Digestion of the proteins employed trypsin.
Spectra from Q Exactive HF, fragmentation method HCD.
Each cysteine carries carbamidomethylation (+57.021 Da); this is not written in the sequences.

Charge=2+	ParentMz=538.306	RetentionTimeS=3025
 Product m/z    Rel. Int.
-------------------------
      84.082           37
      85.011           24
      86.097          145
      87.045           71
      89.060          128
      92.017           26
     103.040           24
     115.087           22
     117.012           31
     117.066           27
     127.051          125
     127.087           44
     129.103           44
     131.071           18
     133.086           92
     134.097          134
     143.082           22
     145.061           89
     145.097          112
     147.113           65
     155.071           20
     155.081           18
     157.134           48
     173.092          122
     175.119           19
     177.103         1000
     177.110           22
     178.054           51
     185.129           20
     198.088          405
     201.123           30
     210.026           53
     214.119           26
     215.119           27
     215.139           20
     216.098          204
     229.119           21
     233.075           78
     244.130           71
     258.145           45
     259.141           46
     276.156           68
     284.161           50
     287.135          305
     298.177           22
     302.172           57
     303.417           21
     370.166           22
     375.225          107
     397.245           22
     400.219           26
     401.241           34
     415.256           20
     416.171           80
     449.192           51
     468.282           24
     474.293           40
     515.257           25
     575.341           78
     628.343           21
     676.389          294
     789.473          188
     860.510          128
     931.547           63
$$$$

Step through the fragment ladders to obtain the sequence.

Precursor (2+) at m/z 538.306: neutral mass 1074.597 Da.

Reading the y ions from the C-terminus, with water plus a proton (19.018) as the start:
y1 147.113: +128.095 = K
y2 276.156: +129.043 = E
y3 375.225: +99.069 = V
y4 474.293: +99.068 = V
y5 575.341: +101.048 = T
y6 676.389: +101.048 = T
y7 789.473: +113.084 = L/I
y8 860.510: +71.037 = A
y9 931.547: +71.037 = A
Remainder from the last y ion to MH+: 144.06 = a mass that would fit G + S

b series (read from the N-terminus; start 1.007, a proton):
b(n) 145.061: +144.054 = a mass that would fit G + S
b(n) 216.098: +71.037 = A
b(n) 287.135: +71.037 = A
b(n) 400.219: +113.084 = L/I

These singly charged ions give only part of the sequence: {144.054}AALTTVVEK. L stands for leucine or isoleucine, which have the same mass.

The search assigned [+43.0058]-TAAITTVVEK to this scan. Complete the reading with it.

[+43.0058]-T accounts for the 144.054 gap (calc. 144.053).
Calculated mass 1074.592 Da; observed 1074.597 Da.

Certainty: good, 90%
Assignments: y1 (147.11), y2 (276.16), y3 (375.23), y4 (474.29), y5 (575.34), y6 (676.39), y7 (789.47), y8 (860.51), y9 (931.55), b1 (145.06), b2 (216.10), b3 (287.14), b4 (400.22), y1-H2O (129.10), y2-H2O (258.15), b2-H2O (198.09), a1 (117.07), a3 (259.14), int. AA-CO (115.09), int. AA (143.08), int. AI-CO (157.13), int. AI (185.13), int. TV (201.12), int. IT (215.14), int. VE (229.12), int. TTV-H2O (284.16), int. TTV (302.17), int. TTVV (401.24), int. ITTV (415.26), immonium K-NH3 (84.08), immonium L/I (86.10)